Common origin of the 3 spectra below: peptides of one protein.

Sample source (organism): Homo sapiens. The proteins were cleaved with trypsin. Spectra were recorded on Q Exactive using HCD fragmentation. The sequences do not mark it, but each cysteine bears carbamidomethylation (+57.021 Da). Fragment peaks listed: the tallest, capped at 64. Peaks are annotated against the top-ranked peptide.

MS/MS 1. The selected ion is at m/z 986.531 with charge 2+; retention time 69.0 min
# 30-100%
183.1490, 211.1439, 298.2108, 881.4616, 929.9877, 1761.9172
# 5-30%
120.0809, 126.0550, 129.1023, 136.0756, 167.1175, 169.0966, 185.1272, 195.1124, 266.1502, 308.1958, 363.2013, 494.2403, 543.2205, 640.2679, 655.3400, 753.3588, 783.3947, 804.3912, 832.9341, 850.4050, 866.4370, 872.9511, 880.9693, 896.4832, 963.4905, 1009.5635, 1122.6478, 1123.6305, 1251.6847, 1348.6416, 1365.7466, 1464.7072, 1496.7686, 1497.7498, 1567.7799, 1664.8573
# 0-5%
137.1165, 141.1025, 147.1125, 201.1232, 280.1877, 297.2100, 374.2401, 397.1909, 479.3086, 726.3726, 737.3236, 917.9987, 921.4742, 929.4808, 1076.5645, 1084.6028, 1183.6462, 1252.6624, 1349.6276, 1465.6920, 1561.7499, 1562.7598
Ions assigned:
- 141.10: internal-PA-CO
- 167.12: y1-H2O
- 169.10: internal-PA
- 183.15: a2
- 185.13: y1
- 195.11: internal-PP
- 211.14: b2
- 266.15: internal-PPA
- 298.21: y2
- 308.20: b3
- 363.20: internal-PPPA
- 397.19: internal-PPAM
- 494.24: internal-PPPAM
- 543.22: internal-PAMNE
- 655.34: y5
- 726.37: y6
- 783.39: y7
- 832.93: y15++
- 850.41: b8
- 872.95: y16-NH3++
- 881.46: y16++
- 896.48: y8
- 921.47: y17-NH3++
- 929.99: y17++
- 963.49: b9
- 1009.56: y9
- 1076.56: b10
- 1122.65: y10
- 1251.68: y11
- 1365.75: y12
- 1496.77: y13
- 1664.86: y15
- 1761.92: y16
Putative peptide: IPPPAMNEIILGANQDIR[Label:13C(6)15N(4)] (prob. 99%)

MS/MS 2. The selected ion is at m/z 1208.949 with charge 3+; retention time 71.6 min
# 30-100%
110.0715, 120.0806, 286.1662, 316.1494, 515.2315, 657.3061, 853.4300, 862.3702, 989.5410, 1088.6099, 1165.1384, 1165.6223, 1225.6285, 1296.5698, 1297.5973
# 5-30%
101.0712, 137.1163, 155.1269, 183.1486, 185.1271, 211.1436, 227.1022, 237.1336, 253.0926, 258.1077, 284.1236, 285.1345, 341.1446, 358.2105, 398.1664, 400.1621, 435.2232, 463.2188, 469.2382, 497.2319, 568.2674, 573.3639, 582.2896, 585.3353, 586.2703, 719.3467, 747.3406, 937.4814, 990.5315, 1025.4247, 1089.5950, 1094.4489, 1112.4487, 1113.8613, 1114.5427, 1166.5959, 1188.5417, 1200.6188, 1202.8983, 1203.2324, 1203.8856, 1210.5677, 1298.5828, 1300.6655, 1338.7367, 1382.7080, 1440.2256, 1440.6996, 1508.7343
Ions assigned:
- 101.07: Imm-Q
- 110.07: Imm-H
- 120.08: Imm-F
- 137.12: y1-H2O
- 155.13: y1
- 183.15: internal-PL-CO
- 185.13: internal-IA
- 211.14: internal-PL
- 237.13: internal-HV
- 253.09: internal-HD
- 258.11: internal-QE
- 285.13: internal-FH
- 286.17: y2
- 316.15: b3
- 358.21: internal-PLF
- 400.16: internal-FHD
- 435.22: a4
- 463.22: b4
- 497.23: y5-H2O
- 515.23: y5
- 568.27: y6-H2O
- 585.34: internal-PLFVQ
- 586.27: y6
- 657.31: y7
- 719.35: a6
- 747.34: b6
- 853.43: y9
- 862.37: b7
- 989.54: y10
- 1025.42: b8
- 1088.61: y11
- 1094.45: b9-H2O
- 1112.45: b9
- 1165.14: y21++
- 1200.62: y22++
- 1296.57: b11
- 1300.67: y24++
- 1338.74: y13
Putative peptide: SDLFFHDYSIAPLFVQENYIHVK[Label:13C(6)15N(2)]PVAAGGDMK[Label:13C(6)15N(2)] (prob. 99%)

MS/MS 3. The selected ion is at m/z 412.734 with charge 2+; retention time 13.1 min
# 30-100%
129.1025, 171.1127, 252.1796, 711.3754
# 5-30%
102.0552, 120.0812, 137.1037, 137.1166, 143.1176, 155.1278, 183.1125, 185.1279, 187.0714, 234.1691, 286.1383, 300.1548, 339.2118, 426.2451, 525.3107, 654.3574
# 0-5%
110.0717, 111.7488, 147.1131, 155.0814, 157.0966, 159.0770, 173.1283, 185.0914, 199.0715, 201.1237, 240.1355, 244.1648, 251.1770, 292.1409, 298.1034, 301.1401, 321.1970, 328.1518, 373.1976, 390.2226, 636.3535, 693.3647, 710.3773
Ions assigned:
- 102.06: Imm-E
- 137.12: y1-H2O
- 143.12: a2
- 155.13: y1
- 157.10: internal-SP-CO
- 159.08: internal-GE-CO
- 171.11: b2
- 185.09: internal-SP
- 187.07: internal-GE
- 234.17: y2-H2O
- 252.18: y2
- 286.14: internal-GEV
- 300.15: b3
- 321.20: y3-H2O
- 339.21: y3
- 426.25: y4
- 525.31: y5
- 654.36: y6
- 693.36: y7-H2O
- 711.38: y7
Putative peptide: IGEVSSPK[Label:13C(6)15N(2)] (prob. 99%)

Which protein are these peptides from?
Replication factor C subunit 1 (RFC1, P35251).

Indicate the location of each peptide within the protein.
IGEVSSPK (307-314), IPPPAMNEIILGANQDIR (795-812), SDLFFHDYSIAPLFVQENYIHVKPVAAGGDMK (871-902).

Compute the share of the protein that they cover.
Coverage 5% (58/1148 residues).